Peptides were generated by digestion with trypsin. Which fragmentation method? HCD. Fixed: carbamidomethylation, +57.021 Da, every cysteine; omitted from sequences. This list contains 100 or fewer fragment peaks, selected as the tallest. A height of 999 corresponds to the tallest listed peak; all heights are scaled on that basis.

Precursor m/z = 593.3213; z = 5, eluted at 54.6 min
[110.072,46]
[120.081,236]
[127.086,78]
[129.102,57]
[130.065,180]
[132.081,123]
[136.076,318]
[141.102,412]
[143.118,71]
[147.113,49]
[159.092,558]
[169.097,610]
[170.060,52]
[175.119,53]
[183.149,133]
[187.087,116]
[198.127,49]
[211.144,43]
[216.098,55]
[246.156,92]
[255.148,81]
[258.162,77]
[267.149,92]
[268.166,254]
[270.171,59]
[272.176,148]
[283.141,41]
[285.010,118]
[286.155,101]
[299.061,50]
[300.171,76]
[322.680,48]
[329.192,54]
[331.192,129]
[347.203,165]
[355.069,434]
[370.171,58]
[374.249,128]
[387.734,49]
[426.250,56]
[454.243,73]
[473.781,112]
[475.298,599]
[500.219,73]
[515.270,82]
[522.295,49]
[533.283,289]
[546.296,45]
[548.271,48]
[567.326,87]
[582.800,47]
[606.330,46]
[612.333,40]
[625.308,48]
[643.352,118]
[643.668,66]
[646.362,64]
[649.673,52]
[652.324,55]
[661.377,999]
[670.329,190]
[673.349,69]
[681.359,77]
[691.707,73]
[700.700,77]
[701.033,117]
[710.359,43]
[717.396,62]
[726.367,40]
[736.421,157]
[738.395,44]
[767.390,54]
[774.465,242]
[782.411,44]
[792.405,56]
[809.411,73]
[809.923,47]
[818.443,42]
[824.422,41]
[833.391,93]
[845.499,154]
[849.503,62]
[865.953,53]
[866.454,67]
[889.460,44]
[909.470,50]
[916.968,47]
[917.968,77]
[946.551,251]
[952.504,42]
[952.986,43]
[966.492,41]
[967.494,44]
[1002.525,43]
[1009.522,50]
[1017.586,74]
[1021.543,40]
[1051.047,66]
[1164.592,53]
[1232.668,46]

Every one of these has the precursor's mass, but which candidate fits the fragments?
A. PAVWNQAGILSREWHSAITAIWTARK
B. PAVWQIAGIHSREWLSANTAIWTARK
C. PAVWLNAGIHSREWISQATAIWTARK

C, that is, PAVWLNAGIHSREWISQATAIWTARK. In terms of matched b and y ions, the counts are 15 for A, 13 for B and 22 for C.

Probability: 0.99
Fragment assignments: y5 at 661.377, b2 at 169.097, y4 at 475.298, imm. W at 159.092, a2 at 141.102, b3 at 268.166, y8 at 946.551, y6 at 774.465, y7 at 845.499, int. WL-CO at 272.176, y5(2+) at 331.192, y3 at 374.249, b12-NH3(2+) at 643.352, y8(2+) at 473.781, int. VW at 286.155, b5 at 567.326, int. WTAR at 515.270, b6 at 681.359, int. VW-CO at 258.162, int. WL at 300.171, y9 at 1017.586, b4 at 454.243, b14(2+) at 809.411, b15(2+)+i at 866.454, b19-NH3(2+) at 1051.047, y1-H2O at 129.102, b8-NH3 at 792.405, a4 at 426.250, int. SQ at 216.098, int. TAR at 329.192, b15(2+) at 865.953, b16(2+) at 909.470, y1 at 147.113, y6(2+) at 387.734, y5-NH3(2+) at 322.680, imm. H at 110.072, y11 at 1232.668, y15(3+) at 606.330, y16(2+) at 952.504